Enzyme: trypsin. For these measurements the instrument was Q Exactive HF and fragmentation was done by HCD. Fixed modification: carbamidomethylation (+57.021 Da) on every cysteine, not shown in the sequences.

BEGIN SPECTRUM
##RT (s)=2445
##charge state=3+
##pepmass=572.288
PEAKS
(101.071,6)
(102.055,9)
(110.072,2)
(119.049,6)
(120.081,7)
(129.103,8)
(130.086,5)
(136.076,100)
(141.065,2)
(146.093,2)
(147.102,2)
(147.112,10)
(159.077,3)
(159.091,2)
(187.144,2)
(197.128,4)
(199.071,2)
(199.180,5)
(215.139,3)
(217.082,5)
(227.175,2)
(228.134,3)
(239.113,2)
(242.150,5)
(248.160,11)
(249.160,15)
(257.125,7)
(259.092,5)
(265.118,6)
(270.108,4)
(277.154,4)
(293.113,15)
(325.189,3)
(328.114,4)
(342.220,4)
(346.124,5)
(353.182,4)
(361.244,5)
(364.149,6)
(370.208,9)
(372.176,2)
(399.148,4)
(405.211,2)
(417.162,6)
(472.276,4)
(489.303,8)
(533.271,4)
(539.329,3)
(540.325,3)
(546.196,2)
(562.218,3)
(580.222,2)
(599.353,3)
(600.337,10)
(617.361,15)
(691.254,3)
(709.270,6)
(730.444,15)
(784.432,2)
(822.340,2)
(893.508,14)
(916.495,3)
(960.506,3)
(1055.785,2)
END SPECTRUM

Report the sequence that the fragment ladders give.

The precursor, m/z 572.288 with charge state 3+, has neutral mass 1713.842 Da.

From a start of water plus a proton (19.018), the y ions read from the C-terminal end:
y1 147.112: +128.094 = K
y2 248.160: +101.048 = T
y3 361.244: +113.084 = L/I
y4 489.303: +128.059 = Q
y5 617.361: +128.058 = Q
y6 730.444: +113.083 = L/I
y7 893.508: +163.064 = Y
From the last y ion to the whole peptide (MH+): 821.34 = an open gap

b series read N-terminus first; origin at a proton (1.007):
b2 293.113: +292.106 = possibly E + Y (order not shown)
b3 364.149: +71.036 = A
b5 580.222: +216.073 = possibly D + T, or E + S (order not shown)
b6 709.270: +129.048 = E

Between the cleavages of b 709.270 and y 893.508, by the precursor mass: 113.08 = L/I

Partial sequence: {292.106}A{216.073}ELYLQQLTK. Read L as L or I.

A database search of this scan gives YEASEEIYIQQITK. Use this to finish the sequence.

Gap 292.106 -> YE (292.106)
Gap 216.073 -> SE (216.075)
Total: 1713.846 Da calculated, 1713.842 Da from the precursor.

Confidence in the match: 99%
Peak annotations: 136.076 (imm Y), 293.113 (b2), 730.444 (y6), 617.361 (y5), 249.160 (IY-28 internal), 893.508 (y7), 248.160 (y2), 147.112 (y1), 600.337 (y5-17), 102.055 (imm E), 370.208 (IQQ internal), 489.303 (y4), 129.103 (y1-18), 257.125 (QQ internal), 101.071 (imm Q), 265.118 (a2), 709.270 (b6), 364.149 (b3), 417.162 (EASE internal), 130.086 (y1-17), 259.092 (EE internal), 217.082 (SE internal), 346.124 (SEE internal), 361.244 (y3), 242.150 (IQ internal), 472.276 (y4-17), 328.114 (SEE-18 internal), 277.154 (IY internal), 533.271 (YIQQ internal), 197.128 (IT-18 internal), 691.254 (b6-18), 215.139 (IT internal), 562.218 (b5-18), 599.353 (y5-18), 159.077 (AS internal), 199.071 (SE-18 internal), 372.176 (EEI internal), 187.144 (IT-28 internal), 141.065 (AS-18 internal), 405.211 (YIQ internal), 580.222 (b5)